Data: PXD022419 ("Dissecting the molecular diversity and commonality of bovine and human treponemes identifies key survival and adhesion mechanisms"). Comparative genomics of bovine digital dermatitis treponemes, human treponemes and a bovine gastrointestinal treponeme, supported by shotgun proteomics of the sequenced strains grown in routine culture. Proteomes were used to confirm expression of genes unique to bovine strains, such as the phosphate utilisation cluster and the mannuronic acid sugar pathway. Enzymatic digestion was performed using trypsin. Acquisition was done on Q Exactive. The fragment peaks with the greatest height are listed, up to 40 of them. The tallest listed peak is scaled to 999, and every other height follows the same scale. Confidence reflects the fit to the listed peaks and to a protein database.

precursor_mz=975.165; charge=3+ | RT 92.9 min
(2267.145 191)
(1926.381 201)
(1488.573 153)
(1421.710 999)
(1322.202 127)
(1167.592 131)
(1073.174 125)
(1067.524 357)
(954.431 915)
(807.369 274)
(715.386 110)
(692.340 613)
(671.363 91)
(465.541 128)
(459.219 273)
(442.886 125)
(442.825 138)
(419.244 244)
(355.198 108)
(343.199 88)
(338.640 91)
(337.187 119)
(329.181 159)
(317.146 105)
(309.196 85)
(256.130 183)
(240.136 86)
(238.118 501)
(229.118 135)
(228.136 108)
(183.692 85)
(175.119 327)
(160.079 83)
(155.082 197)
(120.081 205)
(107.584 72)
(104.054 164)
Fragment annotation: 104.054: imm. M, 120.081: imm. F, 155.082: internal-PG, 175.119: y1, 228.136: internal-GAV, 229.118: internal-ID, 238.118: internal-PGT-H2O, 256.130: internal-PGT, 329.181: b4, 355.198: internal-PGTV, 419.244: y3, 692.340: y6, 715.386: b7, 807.369: y7, 954.431: y8, 1067.524: y9, 1421.710: y13
Top candidate: TGAVLC[Carbamidomethyl]LIDLDTVMPGTVLFDTGDMIR, probability 90%
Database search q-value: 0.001; Protein: Phosphotransferase (FUT82_16225, A0A0B7GZH8); Position in protein: 234-260